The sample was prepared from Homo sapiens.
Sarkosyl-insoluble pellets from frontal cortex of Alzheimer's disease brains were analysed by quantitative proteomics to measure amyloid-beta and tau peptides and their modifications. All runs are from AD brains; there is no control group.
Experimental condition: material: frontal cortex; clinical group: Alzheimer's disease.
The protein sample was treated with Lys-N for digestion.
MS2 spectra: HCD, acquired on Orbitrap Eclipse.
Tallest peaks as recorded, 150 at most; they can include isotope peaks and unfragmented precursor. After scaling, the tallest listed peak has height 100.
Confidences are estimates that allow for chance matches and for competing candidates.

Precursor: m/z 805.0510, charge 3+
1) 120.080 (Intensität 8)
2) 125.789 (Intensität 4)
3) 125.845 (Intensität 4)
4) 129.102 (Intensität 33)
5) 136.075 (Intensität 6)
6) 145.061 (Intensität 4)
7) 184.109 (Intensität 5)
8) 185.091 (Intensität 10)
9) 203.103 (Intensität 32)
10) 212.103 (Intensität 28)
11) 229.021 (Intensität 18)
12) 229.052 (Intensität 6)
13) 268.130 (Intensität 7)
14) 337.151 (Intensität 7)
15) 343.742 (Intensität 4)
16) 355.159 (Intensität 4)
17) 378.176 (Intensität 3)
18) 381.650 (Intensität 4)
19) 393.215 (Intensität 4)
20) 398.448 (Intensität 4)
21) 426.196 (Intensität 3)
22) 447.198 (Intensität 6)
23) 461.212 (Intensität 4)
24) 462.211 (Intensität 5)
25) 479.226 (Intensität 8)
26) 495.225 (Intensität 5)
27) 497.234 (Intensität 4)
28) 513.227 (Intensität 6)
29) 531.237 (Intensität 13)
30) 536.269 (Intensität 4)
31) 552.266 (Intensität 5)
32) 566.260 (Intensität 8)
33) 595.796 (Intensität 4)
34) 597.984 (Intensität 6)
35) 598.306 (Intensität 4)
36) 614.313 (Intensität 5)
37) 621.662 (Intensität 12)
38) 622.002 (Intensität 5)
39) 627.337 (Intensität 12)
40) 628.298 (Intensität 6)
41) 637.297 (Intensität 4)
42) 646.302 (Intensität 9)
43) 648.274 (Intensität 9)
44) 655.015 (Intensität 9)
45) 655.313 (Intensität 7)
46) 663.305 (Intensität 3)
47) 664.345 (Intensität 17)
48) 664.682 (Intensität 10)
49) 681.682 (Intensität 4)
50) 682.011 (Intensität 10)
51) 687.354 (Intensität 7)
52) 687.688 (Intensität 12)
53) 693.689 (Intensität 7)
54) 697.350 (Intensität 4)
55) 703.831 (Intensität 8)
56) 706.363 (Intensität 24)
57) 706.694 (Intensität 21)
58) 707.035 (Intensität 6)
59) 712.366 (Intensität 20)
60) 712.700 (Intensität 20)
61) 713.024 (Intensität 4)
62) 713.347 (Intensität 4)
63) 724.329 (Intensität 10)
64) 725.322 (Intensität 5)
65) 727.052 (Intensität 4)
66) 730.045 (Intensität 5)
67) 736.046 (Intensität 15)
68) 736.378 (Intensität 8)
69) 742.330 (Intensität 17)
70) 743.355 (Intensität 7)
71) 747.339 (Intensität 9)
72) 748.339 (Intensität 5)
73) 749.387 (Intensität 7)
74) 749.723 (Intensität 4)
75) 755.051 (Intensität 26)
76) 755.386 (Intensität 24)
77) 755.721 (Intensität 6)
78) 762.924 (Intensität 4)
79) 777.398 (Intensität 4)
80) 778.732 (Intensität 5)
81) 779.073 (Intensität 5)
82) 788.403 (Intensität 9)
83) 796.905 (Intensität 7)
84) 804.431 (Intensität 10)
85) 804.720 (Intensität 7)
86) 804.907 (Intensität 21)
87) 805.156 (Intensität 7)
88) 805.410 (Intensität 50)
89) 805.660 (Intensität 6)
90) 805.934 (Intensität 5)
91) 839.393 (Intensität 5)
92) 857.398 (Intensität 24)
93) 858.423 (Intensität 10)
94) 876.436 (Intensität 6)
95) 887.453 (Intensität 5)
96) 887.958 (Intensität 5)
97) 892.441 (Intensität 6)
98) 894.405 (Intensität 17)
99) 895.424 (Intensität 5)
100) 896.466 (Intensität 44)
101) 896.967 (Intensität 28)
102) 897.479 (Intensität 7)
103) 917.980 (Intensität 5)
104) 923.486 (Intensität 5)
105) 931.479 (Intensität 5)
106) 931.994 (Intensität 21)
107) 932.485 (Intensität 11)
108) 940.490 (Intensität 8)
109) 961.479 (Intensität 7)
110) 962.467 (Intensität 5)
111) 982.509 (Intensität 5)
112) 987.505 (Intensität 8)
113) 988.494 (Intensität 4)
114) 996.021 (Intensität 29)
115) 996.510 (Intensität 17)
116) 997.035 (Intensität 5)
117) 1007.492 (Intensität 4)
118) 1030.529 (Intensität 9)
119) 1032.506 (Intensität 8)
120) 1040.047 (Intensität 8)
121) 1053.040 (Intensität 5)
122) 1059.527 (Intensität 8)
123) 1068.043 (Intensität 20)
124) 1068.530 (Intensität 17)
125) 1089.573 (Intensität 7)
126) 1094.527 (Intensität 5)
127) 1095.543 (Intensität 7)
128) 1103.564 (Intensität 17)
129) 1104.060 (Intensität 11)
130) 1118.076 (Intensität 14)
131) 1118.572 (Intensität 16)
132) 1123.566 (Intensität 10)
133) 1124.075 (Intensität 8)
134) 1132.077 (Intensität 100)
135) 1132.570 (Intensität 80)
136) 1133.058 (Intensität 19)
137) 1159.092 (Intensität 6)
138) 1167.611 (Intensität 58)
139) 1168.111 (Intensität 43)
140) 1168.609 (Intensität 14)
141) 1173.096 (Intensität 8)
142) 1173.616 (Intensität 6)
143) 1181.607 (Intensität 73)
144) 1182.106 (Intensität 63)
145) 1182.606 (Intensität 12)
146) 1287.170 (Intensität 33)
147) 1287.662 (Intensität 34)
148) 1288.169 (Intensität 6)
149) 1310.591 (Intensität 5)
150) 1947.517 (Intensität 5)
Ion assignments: y3+ (447.198); y5+ (648.274); y6+ (747.339); y7+ (894.405); y8+ (1007.492); y9+ (1094.527); y11+ (1310.591); b3+ (393.215); b10+ (961.479); b11+ (1032.506); b12+ (1103.564); b13++ (595.796); b15++ (703.831); immonium F (120.080); immonium Y (136.075); y6+ isotope (748.339)
Top candidate: KYTPSGQAGAAASESLFVSNH[Carbamidomethyl]AY
Assignment confidence: 40%
Next best: nothing close